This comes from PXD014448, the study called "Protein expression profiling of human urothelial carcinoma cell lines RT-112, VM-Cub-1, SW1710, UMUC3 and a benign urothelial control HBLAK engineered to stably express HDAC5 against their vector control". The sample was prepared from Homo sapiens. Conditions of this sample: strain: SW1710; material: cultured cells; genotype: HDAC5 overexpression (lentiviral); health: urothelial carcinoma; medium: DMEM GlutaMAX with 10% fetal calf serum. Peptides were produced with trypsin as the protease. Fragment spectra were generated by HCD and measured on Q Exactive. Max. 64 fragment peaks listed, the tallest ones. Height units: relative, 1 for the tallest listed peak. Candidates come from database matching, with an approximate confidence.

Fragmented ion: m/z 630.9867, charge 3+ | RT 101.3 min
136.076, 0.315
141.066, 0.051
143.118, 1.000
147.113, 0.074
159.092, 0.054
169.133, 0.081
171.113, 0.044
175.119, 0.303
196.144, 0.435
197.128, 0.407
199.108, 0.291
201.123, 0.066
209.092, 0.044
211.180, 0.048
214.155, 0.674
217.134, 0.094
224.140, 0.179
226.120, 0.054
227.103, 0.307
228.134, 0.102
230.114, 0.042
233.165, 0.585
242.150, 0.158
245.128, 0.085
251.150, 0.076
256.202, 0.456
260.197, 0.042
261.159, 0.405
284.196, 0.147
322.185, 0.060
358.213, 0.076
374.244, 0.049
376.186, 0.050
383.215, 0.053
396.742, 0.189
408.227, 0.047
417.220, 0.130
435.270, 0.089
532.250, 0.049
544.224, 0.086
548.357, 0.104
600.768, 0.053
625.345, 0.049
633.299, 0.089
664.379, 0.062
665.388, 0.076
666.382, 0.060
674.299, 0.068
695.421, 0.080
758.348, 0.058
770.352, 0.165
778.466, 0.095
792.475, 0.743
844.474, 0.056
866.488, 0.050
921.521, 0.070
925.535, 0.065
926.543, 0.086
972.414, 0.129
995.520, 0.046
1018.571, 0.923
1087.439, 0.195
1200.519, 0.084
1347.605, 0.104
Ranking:
1) [Carbamidomethyl]-ILFIFIDSDHTDNQR, favoured, 80%
Peak identities: 143.118 (a1); 171.113 (b1); 175.119 (y1); 256.202 (a2); 284.196 (b2); 374.244 (int LFI); 376.186 (int FID); 408.227 (int FIF); 417.220 (y3); 532.250 (y4); 544.224 (y9++); 600.768 (y10++); 633.299 (y5); 674.299 (y11++); 770.352 (y6); 972.414 (y8); 1087.439 (y9); 1200.519 (y10); 1347.605 (y11)